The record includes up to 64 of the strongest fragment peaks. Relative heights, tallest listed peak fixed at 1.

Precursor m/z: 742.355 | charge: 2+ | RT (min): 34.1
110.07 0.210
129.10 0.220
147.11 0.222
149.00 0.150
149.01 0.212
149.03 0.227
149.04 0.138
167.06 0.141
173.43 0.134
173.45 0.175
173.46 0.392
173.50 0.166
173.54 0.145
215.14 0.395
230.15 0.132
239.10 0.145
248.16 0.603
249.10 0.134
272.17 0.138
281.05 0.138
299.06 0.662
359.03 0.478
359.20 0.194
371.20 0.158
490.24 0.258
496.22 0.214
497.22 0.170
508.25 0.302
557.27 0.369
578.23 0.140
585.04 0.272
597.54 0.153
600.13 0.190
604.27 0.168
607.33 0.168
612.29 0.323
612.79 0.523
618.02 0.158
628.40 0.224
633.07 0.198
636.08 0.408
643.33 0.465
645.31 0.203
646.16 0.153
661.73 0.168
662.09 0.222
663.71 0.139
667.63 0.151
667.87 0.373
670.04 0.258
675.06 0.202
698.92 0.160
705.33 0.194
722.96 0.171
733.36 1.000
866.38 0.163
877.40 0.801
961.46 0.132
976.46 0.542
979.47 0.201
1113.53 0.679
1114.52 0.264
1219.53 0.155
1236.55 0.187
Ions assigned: 147.11 y1; 248.16 y2; 877.40 y7; 976.46 y8; 1113.53 y9; 557.27 y9²⁺; 371.20 b3; 508.25 b4; 607.33 b5; 979.47 b8; 1236.55 b10; 129.10 y1-H2O; 230.15 y2-H2O; 359.20 y3-H2O; 612.29 y10-H2O²⁺; 612.79 y10-NH3²⁺; 490.24 b4-H2O; 961.46 b8-H2O; 1219.53 b10-NH3; 215.14 a2; 733.36 prec-H2O²⁺; 110.07 Imm-H
Candidate: EIQHVNEEQETK (confidence 0.99)
PTMs: none
Formula: C61H98N18O25
Calculated mass: 1482.6951 Da
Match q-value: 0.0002
Source protein: Rho GTPase-activating protein 29 (ARHGAP29, Q52LW3)
Species: Homo sapiens
Measured neutral mass: 1482.695 Da
Order taken from the database: E1-Q3, N6-E8, Q9-E10

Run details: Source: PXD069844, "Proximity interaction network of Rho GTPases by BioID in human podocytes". Sample organism: Homo sapiens. Experimental condition: material: immortalized podocytes, streptavidin pulldown; treatment: BioID bait Rac1; genotype: wild type. Protein digestion was performed with trypsin. The mass spectrometer used for acquisition was Orbitrap Fusion.